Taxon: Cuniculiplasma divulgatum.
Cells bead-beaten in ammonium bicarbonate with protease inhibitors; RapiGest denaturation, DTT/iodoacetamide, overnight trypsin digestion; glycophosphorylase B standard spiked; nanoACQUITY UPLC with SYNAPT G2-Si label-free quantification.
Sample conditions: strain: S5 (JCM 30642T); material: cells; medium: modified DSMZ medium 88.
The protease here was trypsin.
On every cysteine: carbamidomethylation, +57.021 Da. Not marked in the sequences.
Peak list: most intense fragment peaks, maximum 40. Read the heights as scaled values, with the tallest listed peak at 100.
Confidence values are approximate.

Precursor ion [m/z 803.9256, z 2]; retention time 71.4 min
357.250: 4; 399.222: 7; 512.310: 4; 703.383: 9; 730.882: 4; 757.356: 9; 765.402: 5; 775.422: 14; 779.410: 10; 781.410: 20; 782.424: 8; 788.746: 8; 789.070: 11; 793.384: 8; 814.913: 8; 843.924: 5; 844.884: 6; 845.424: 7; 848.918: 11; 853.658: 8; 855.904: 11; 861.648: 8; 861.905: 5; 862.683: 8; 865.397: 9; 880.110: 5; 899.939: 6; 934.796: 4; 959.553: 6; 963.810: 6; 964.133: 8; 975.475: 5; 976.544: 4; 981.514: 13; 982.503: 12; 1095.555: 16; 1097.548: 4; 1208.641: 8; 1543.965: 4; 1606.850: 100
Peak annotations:
| m/z | ion |
|---|---|
| 981.514 | y9 |
| 1095.555 | y10 |
| 1208.641 | y11 |
| 399.222 | b4 |
| 512.310 | b5 |
| 1606.850 | precursor |
First choice: ADIVINPLGGEFFSK
Reliability: 60%
Other candidates: none
Measured neutral mass: 1605.837 Da